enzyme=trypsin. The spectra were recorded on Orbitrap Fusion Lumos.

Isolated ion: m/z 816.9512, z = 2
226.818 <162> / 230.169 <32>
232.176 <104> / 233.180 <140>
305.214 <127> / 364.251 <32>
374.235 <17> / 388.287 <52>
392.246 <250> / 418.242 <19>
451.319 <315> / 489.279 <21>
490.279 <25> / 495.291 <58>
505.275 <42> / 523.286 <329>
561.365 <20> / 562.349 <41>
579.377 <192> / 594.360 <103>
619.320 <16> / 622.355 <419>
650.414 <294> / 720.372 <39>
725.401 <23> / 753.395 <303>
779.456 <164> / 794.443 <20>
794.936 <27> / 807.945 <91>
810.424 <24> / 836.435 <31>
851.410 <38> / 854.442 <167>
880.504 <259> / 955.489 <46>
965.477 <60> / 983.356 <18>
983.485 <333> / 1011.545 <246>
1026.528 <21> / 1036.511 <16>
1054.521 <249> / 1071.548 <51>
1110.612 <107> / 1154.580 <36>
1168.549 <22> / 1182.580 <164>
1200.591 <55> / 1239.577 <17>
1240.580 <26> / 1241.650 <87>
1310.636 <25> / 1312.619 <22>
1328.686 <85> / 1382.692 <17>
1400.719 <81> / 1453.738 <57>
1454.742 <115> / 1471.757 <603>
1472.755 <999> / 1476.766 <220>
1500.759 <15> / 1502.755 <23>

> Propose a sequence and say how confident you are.
  (tmtpro)-SMVMTEAQK(tmtpro) (99%)

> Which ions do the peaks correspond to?
305.214 = cleaved tag, 364.251 = a1, 392.246 = b1, 451.319 = y1, 495.291 = a2, 505.275 = b2-18, 523.286 = b2, 561.365 = y2-18, 562.349 = y2-17, 579.377 = y2, 594.360 = a3, 622.355 = b3, 650.414 = y3, 725.401 = a4, 753.395 = b4, 779.456 = y4, 807.945 = precursor-18(2+), 836.435 = b5-18, 854.442 = b5, 880.504 = y5, 955.489 = a6, 965.477 = b6-18, 983.485 = b6, 1011.545 = y6, 1026.528 = a7, 1036.511 = b7-18, 1054.521 = b7, 1110.612 = y7, 1154.580 = a8, 1182.580 = b8, 1241.650 = y8

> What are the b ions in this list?
b1, b2, b3, b4, b5, b6, b7 and b8.